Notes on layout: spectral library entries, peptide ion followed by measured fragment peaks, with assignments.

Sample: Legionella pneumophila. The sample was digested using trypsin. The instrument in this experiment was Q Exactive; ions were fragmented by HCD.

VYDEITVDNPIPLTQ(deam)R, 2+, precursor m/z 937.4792
120.081: 7
136.076: 20 = imm(Y)
175.119: 18 = y1
199.180: 12
201.123: 6 = int(TV)
215.139: 9 = int(IT)
227.175: 12
235.144: 25 = a2
243.134: 6 = int(EI)
245.077: 21 = int(DE)
249.090: 7
263.139: 18 = b2
279.097: 11 = int(YD)
358.161: 18 = int(DEI)
378.166: 30 = b3
405.209: 13 = y3
408.140: 25 = int(YDE)
441.198: 6
479.213: 11 = a4
507.208: 33 = b4
521.224: 12 = int(YDEI)
583.345: 12
590.245: 9
592.297: 10 = a5
598.319: 7 = y5-17
615.346: 100 = y5
620.292: 7 = b5
689.313: 6
703.330: 12 = b6-18
709.461: 13
825.483: 62 = y7
918.504: 8
939.526: 46 = y8
952.473: 25
1054.553: 63 = y9
1099.542: 15
1144.599: 10
1153.621: 26 = y10
1254.668: 62 = y11
1367.753: 10 = y12
ID confidence: very high

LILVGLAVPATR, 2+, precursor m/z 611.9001
110.072: 8
120.081: 24
123.081: 7
136.076: 27
147.113: 9
159.092: 50
166.087: 16
169.086: 7
171.077: 7
185.165: 21 = int(LV-28)
189.087: 25
199.181: 48 = a2
213.160: 11 = int(LV)
217.082: 14
227.176: 81 = b2
229.155: 11
270.182: 12 = int(LVG)
279.134: 9
302.358: 9
302.369: 8
322.156: 7
334.177: 18
340.260: 32 = b3
355.271: 7
383.266: 9 = int(ILVG)
397.281: 7
409.245: 7
427.231: 7 = y4-17
444.257: 29 = y4
474.293: 8
543.326: 22 = y5
587.377: 8
614.363: 39 = y6
658.415: 25
727.447: 18 = y7
784.469: 100 = y8
821.478: 29
883.538: 43 = y9
996.623: 30 = y10
1007.558: 17
ID confidence: very high

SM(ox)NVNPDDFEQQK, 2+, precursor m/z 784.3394
129.102: 7 = y1-18
136.039: 10
136.076: 12
143.081: 8
154.050: 21
167.081: 6
171.076: 7 = b2-64
173.092: 7
186.124: 14 = int(NV-28)
200.037: 8
207.113: 7
212.521: 15
214.119: 10 = int(NV)
218.048: 7
235.075: 58 = b2
258.145: 7 = y2-17
285.119: 10 = b3-64
302.365: 10
328.161: 7 = int(NVN)
349.117: 46 = b3
385.219: 7 = y3-18
386.203: 8 = y3-17
403.164: 8
403.229: 8 = y3
420.191: 34 = a4
448.186: 30 = b4
500.181: 9
532.272: 8 = y4
545.202: 9 = b5-17
562.229: 11 = b5
679.341: 16 = y5
794.368: 14 = y6
909.395: 7 = y7
1006.447: 100 = y8
1049.428: 7
1050.431: 9
1103.466: 8 = y9-17
1120.490: 54 = y9
1219.557: 7 = y10
1333.601: 11 = y11
ID confidence: very high

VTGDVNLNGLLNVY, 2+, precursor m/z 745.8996
113.060: 5
120.081: 10
136.076: 100 = imm(Y)
143.118: 21 = int(GL-28)
165.055: 14
171.113: 10 = int(GL)
173.129: 9 = a2
182.082: 41 = y1
186.124: 18 = int(VN-28)
201.124: 11 = b2
212.231: 5
212.237: 8
214.119: 13 = int(VN)
228.135: 17 = int(NL)
237.124: 40
254.150: 11
263.139: 9 = y2-18
265.119: 19
272.161: 5
274.104: 5 = int(TGD)
281.150: 13 = y2
282.182: 5
285.156: 7 = int(LNG)
302.359: 5
327.203: 5 = int(VNL)
345.145: 24
373.172: 9 = b4
398.241: 4 = int(LNGL)
417.214: 5
473.277: 6
512.284: 4
611.352: 5
699.370: 6 = b7
762.343: 7
853.407: 5 = b9-17
870.434: 11 = b9
875.429: 5
932.450: 5
966.491: 5 = b10-17
983.518: 10 = b10
ID confidence: very high

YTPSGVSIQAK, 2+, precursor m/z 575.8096
129.102: 7 = y1-18
136.076: 35 = imm(Y)
147.113: 9 = y1
157.097: 19 = int(GV)
175.086: 3
185.092: 30 = int(PS)
192.102: 57
202.086: 5
212.658: 8
212.664: 3
218.150: 8 = y2
224.103: 4 = int(PSG-18)
237.123: 70 = a2
242.113: 8 = int(PSG)
265.118: 26 = b2
302.360: 6
313.187: 14 = int(IQA)
328.198: 6 = y3-18
329.182: 8 = y3-17
341.182: 12 = int(PSGV)
346.208: 12 = y3
428.214: 5 = int(PSGVS)
434.748: 5 = y9-18(2+)
443.753: 100 = y9(2+)
459.292: 7 = y4
494.277: 4 = y10(2+)
523.287: 4
546.324: 32 = y5
566.802: 3 = precursor-18(2+)
645.393: 9 = y6
669.357: 6
702.414: 49 = y7
722.383: 3
740.393: 5
771.435: 5 = y8-18
781.421: 3
789.446: 78 = y8
799.431: 8
868.489: 4 = y9-18
886.499: 88 = y9
ID confidence: very high